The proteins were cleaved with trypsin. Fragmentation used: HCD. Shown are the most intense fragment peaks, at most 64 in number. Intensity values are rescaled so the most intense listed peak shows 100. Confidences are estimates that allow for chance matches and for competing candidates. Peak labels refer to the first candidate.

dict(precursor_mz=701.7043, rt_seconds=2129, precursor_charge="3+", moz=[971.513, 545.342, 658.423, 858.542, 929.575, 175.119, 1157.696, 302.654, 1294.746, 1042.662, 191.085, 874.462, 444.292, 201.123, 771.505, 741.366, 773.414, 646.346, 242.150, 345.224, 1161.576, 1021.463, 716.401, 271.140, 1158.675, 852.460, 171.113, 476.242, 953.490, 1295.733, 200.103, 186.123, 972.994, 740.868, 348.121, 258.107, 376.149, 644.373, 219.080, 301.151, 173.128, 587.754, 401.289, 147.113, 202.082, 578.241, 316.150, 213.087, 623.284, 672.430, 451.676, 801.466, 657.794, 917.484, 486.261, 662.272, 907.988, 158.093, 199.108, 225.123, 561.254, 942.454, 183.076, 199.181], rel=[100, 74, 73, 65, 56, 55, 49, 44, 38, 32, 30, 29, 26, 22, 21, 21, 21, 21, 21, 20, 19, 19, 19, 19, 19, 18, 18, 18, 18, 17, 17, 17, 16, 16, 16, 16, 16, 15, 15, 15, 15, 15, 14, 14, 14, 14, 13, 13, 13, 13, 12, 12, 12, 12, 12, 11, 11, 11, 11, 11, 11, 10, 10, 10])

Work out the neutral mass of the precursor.
Using (m/z − 1.00728) × 3, the mass is 2102.091 Da.

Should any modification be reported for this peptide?
The answer is no.

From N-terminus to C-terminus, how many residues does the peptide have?
20 residues in total.

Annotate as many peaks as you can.
545.342 → y5
658.423 → y6
858.542 → y8
929.575 → y9
175.119 → y1
1157.696 → y11
1294.746 → y12
1042.662 → y10
444.292 → y4
201.123 → int(SL)
771.505 → y7
345.224 → y3
716.401 → y13(2+)
271.140 → b3
852.460 → y16(2+)
171.113 → int(VA)
200.103 → int(AQ)
258.107 → int(QE)
173.128 → int(SL-28)
623.284 → b12(2+)
657.794 → b13-18(2+)
907.988 → y17-18(2+)
158.093 → y1-17

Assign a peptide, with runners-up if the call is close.
1. AAQESGQHHDLASLLTVVAR: 0.98